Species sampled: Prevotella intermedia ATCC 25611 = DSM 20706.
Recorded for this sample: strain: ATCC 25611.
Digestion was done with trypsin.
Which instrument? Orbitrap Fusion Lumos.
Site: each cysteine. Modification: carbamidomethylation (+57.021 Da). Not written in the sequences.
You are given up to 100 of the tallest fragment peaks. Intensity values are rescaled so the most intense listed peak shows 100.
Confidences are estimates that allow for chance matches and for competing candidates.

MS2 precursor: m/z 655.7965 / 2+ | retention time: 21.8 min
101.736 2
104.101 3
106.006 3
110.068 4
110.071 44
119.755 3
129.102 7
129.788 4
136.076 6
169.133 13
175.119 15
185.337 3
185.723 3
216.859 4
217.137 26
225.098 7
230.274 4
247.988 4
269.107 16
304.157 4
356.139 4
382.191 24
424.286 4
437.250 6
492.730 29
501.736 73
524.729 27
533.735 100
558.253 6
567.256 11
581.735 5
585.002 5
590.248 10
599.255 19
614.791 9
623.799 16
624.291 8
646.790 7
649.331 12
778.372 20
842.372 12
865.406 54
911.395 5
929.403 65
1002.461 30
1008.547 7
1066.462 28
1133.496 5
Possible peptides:
#1 IMHSEM[+15.9949]EYVR - 99%
Modified residues: oxidation on M6
Formula: C55H87N15O18S2
Calculated mass: 1309.5795 Da
Precursor error: -0.8 ppm
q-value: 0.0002
Measured neutral mass: 1309.578 Da
Labelled peaks: y8++ at 533.735, y8-CH4SO++ at 501.736, y7 at 929.403, y7-CH4SO at 865.406, imm. H at 110.071, y8-CH4SO at 1002.461, y8 at 1066.462, y8-H2O++ at 524.729, a2 at 217.137, b3 at 382.191, y6-CH4SO at 778.372, y9++ at 599.255, parent-CH4SO++ at 623.799, internal MH at 269.107, y1 at 175.119, y5-CH4SO at 649.331, y6 at 842.372, y9-CH4SO++ at 567.256, y9-H2O++ at 590.248, internal HS at 225.098, parent-H2O++ at 646.790, y3 at 437.250, imm. Y at 136.076, y7-H2O at 911.395, internal MHS at 356.139